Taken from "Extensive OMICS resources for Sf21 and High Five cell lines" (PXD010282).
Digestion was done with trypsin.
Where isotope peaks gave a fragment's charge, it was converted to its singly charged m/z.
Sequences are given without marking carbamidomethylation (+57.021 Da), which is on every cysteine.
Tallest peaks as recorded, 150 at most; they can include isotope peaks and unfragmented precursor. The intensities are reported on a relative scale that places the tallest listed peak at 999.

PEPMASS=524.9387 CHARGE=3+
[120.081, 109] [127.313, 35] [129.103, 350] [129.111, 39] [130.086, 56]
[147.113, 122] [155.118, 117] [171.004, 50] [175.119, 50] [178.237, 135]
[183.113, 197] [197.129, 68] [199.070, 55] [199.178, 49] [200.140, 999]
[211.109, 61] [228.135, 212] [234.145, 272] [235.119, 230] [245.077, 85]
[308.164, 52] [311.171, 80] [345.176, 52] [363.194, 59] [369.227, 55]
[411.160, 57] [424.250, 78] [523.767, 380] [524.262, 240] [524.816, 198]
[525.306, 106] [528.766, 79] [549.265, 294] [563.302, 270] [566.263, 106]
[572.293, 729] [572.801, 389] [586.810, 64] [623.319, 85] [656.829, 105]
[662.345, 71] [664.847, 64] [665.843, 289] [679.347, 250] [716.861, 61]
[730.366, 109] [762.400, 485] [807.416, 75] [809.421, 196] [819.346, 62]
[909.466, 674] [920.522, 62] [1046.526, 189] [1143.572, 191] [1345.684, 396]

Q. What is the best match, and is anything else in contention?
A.
- NLTTPHFAQSIESK - 0.99

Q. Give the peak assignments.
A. 120.08 is immonium F; 129.10 is y1-H2O; 130.09 is y1-NH3; 147.11 is y1; 200.14 is a2; 211.11 is b2-NH3; 228.14 is b2; 234.15 is y2; 235.12 is internal PH; 311.17 is b3-H2O; 345.18 is y3-H2O; 549.27 is b10²⁺; 563.30 is y5; 572.29 is y10²⁺; 762.40 is y7; 909.47 is y8; 1046.53 is y9; 1143.57 is y10; 1345.68 is y12

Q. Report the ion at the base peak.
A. m/z 200.140, ion a2, the first 2 residues (NL), charge 1+, minus CO.

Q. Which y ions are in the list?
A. y1, y2, y5, y7, y8, y9, y10 and y12.

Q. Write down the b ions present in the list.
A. b2 and b10.

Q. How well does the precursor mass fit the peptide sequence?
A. Theoretical m/z = 524.9387, thus error = -0.1 ppm.